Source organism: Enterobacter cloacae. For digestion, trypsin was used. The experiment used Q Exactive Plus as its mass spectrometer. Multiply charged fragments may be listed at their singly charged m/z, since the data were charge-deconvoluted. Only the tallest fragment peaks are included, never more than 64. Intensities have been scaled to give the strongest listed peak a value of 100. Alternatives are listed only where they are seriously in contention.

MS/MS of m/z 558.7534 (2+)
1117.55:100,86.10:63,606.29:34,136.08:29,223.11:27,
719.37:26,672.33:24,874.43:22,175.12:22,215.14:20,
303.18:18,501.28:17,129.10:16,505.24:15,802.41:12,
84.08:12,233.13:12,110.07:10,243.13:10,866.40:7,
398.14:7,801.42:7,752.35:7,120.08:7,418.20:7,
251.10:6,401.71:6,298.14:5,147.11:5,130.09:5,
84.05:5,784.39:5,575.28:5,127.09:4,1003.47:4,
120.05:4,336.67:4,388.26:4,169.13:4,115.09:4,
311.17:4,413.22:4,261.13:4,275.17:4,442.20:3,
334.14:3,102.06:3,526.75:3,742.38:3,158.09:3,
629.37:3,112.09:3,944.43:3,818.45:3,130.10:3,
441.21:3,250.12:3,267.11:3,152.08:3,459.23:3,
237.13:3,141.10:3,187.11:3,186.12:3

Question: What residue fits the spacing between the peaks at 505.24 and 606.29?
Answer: Spacing 101.05 -> threonine (T), residue mass 101.05.

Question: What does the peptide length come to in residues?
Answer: 10 residues long.

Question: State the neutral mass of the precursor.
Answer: 1115.492 Da = 2 × (m/z − 1.00728).

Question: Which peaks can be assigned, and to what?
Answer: 86.10 immonium L/I | 112.09 immonium R-17 | 136.08 immonium Y | 158.09 y1-17 | 175.12 y1 | 223.11 a2 | 251.10 b2 | 303.18 y3 | 334.14 b3-64 | 398.14 b3 | 418.20 y4 | 505.24 y5 | 526.75 prec-64^2 | 606.29 y6 | 719.37 y7 | 802.41 y8-64 | 866.40 y8

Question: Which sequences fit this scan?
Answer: SYM(+15.99)ITSN(+0.98)GAR (prob. 99%)

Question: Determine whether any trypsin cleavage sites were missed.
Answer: None.

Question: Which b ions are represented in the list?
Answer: b2 and b3.

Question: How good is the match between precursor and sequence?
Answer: Calculated m/z: 558.7531; error: +0.5 ppm.